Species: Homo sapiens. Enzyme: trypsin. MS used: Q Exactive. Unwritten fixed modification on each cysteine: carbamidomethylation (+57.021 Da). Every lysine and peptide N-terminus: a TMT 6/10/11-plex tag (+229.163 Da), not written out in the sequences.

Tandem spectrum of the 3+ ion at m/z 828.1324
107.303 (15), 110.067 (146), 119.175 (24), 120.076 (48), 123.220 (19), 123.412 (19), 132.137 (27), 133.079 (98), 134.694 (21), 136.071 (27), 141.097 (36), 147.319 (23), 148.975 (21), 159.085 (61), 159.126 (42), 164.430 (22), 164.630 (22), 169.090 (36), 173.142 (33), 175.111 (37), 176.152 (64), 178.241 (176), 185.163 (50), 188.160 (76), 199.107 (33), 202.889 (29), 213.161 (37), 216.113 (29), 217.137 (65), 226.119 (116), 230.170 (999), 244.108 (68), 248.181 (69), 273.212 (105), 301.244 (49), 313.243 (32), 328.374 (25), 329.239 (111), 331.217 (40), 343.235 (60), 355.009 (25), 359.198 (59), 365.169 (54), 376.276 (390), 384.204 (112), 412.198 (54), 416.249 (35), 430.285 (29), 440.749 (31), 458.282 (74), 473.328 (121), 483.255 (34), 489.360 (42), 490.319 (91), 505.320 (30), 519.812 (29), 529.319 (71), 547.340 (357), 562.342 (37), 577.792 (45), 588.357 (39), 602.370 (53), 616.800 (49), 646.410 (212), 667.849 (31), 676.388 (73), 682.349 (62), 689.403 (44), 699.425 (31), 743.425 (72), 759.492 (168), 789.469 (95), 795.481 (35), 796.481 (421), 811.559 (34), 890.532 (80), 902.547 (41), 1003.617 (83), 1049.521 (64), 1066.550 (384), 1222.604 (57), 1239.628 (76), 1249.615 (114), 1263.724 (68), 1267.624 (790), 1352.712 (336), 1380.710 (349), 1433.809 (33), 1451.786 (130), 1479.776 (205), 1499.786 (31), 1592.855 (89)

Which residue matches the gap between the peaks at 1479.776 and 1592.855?
Delta = 113.079; match: leucine or isoleucine (L/I) (residue mass 113.084).

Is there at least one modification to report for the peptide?
No, none.

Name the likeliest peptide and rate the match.
ELRDHADSNIVIMLVGNK
Chance of being right: 99%

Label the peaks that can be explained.
| m/z | ion |
|---|---|
| 376.276 | y1 |
| 490.319 | y2 |
| 547.340 | y3 |
| 646.410 | y4 |
| 759.492 | y5 |
| 890.532 | y6 |
| 1003.617 | y7 |
| 743.425 | b4 |
| 440.749 | b5^2 |
| 1066.550 | b7 |
| 1267.624 | b9 |
| 1380.710 | b10 |
| 1479.776 | b11 |
| 1592.855 | b12 |
| 1049.521 | b7-17 |
| 1249.615 | b9-18 |
| 682.349 | b10-17^2 |
| 331.217 | a1 |
| 1239.628 | a9 |
| 1352.712 | a10 |
| 1451.786 | a11 |
| 230.170 | intact tag |

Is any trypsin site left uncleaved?
Cleavage was missed after R3, for a total of 1.

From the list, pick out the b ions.
b4, b5, b7, b9, b10, b11 and b12.

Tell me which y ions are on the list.
y1, y2, y3, y4, y5, y6 and y7.

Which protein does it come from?
Ras-related protein Rab-11B (RAB11B, Q15907), residues 108 to 125; it is shared, with other genes numbering 1.